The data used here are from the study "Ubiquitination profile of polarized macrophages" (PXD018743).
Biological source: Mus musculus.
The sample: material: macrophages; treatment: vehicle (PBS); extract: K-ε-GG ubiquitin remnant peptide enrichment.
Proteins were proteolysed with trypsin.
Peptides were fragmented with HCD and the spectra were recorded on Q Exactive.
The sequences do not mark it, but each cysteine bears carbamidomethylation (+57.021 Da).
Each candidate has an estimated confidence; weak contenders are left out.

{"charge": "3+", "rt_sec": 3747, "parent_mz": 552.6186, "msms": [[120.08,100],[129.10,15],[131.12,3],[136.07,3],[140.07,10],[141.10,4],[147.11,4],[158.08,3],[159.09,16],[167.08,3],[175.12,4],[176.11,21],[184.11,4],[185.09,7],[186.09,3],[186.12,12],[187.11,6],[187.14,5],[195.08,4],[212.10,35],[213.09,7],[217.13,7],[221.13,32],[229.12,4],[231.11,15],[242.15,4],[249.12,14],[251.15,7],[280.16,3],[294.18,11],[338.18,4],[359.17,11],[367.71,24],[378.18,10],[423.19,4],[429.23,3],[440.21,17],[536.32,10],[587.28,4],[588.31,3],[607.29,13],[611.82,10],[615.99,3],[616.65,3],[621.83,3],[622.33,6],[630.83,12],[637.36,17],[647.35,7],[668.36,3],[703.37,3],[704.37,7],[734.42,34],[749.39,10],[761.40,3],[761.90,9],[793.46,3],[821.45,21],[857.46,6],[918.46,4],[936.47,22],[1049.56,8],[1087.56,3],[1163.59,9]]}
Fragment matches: 147.11: y1 +K; 294.18: y2 +F; 536.32: y3 +K[GG]; 637.36: y4 +T; 734.42: y5 +P; 367.71: y5++; 821.45: y6 +S; 936.47: y7 +D; 1049.56: y8 +I; 1163.59: y9 +N; 630.83: y10++ +P; 704.37: y11++ +F; 249.12: b2 +FT; 607.29: b5 +FPN; 129.10: y1-H2O; 918.46: y7-H2O; 621.83: y10-H2O++; 231.11: b2-H2O; 378.18: b3-H2O; 221.13: a2; 167.08: int. SP-H2O; 184.11: int. PN-CO; 185.09: int. SP; 212.10: int. PN; 229.12: int. ID; 359.17: int. FPN; 440.21: int. PNID; 588.31: int. PTK[GG]F; 120.08: immonium F
Peptide call: FTFPNIDSPTK[GG]FK
Match confidence: 99%
Could also be: -
Modified residues: a diglycine remnant of ubiquitin on K11
Monoisotopic mass: 1654.8355 Da
Matched intensity: 70%
Bond coverage: 11 of 12
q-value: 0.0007